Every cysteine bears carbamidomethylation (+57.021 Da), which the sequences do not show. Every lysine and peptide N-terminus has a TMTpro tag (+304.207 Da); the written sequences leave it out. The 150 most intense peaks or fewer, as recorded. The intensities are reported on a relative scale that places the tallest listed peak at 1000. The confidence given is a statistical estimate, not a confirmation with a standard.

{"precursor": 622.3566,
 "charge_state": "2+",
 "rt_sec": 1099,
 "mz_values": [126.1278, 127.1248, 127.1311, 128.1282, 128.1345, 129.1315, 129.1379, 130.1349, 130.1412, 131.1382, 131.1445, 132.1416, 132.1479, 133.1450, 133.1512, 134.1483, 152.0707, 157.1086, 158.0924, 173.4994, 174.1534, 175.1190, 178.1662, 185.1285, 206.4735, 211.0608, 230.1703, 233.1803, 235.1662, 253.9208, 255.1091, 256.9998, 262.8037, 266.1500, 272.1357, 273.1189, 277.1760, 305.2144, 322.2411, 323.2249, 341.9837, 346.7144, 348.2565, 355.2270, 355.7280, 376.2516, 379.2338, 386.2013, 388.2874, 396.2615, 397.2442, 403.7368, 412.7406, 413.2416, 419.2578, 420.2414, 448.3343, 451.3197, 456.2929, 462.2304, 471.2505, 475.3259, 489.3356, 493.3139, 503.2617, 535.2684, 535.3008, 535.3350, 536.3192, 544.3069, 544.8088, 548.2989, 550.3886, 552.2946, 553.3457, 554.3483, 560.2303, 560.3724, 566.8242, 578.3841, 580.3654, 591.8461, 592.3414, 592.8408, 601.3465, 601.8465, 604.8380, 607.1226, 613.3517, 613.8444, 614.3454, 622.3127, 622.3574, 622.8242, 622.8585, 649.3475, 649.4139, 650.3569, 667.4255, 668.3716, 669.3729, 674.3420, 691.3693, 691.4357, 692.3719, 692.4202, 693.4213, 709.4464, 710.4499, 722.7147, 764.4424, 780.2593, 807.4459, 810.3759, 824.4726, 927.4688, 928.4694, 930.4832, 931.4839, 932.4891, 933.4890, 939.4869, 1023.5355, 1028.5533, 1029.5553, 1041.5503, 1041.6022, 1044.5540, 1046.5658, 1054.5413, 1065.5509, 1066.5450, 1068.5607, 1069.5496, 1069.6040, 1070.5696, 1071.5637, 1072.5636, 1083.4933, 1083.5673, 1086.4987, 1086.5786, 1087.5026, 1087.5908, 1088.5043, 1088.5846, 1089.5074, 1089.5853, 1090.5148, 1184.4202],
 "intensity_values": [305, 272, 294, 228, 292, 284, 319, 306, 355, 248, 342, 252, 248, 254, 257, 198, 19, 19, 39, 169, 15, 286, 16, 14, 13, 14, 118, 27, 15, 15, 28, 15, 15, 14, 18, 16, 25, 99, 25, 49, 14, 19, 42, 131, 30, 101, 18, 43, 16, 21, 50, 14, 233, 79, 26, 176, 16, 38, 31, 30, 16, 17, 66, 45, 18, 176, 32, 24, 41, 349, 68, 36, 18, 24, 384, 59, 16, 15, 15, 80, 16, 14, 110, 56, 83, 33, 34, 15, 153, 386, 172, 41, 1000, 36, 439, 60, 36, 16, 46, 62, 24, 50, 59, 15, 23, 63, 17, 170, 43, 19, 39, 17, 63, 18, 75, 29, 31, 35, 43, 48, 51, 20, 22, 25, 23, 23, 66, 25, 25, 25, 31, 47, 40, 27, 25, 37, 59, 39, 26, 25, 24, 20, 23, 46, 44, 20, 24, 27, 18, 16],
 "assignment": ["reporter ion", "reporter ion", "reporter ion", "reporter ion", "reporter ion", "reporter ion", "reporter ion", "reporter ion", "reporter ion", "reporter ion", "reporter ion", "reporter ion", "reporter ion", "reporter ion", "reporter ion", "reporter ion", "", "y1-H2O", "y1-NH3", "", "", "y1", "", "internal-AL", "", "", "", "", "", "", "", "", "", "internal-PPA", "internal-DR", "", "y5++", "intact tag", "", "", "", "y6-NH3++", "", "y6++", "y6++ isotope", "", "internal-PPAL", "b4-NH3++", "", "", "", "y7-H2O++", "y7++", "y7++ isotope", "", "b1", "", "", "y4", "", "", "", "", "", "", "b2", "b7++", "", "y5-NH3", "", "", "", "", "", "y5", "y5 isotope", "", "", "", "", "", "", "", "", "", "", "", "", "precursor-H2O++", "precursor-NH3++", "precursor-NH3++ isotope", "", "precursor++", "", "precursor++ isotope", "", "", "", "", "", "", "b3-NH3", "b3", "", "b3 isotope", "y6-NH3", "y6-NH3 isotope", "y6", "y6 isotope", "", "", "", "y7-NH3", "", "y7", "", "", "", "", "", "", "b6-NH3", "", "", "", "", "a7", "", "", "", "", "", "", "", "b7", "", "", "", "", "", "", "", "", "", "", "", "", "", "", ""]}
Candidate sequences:
1) DDRPPALR (good)
Modified residues: only the fixed ones
Chemical formula: C47[13C]7H91N15[15N]2O16
Theoretical neutral mass: 1242.7005 Da
Precursor error: -1.5 ppm
Share of listed intensity explained: 72%
Bond coverage: 5 of 7
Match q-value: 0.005
Neutral mass: 1242.699 Da

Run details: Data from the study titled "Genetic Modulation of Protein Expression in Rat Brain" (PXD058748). Sample source (organism): Rattus norvegicus. Recorded for this sample: material: whole brain. Proteolysis: trypsin. Note that the data were acquired on Orbitrap Fusion with HCD fragmentation.